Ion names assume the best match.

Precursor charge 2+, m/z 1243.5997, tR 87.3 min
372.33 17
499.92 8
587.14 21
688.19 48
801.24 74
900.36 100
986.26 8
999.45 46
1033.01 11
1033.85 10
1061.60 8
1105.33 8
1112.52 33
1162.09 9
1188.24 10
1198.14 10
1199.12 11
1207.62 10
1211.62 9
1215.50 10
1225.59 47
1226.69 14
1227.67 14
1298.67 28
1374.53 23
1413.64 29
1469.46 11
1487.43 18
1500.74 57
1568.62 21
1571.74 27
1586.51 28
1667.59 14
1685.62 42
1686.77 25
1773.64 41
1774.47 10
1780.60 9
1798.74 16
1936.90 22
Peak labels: {"y3": 372.33, "y5": 499.92, "y6": 587.14, "y7": 688.19, "y8": 801.24, "y9": 900.36, "y10": 999.45, "y11": 1112.52, "y13": 1298.67, "y14": 1413.64, "y15": 1500.74, "y16": 1571.74, "y18": 1773.64, "y19": 1936.90, "y22^2+": 1105.33, "b9": 986.26, "b11": 1188.24, "b13": 1374.53, "b14": 1487.43, "b15": 1586.51, "b16": 1685.62, "b17": 1798.74, "b14-H2O": 1469.46, "b15-H2O": 1568.62, "b16-H2O": 1667.59, "b17-H2O": 1780.60, "y18 13C": 1774.47}
What it could be:
#1 IYSADYSDASDADLVVLTSGAPQK, probability 0.99
PTMs: none
Formula: C108H168N26O41
Monoisotopic mass: 2485.1860 Da
Precursor error: -0.5 ppm
Intensity explained: 80%
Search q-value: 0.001
Observed mass: 2485.185 Da
Stretches of unproven order: I1-Y2, S3-D5, S7-D8, A12-D13, G20-A21, P22-K24

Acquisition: Enzyme used for proteolysis: trypsin. Setup: Orbitrap Fusion Lumos, CID. Low-resolution MS/MS; allow 0.5 m/z on fragment masses.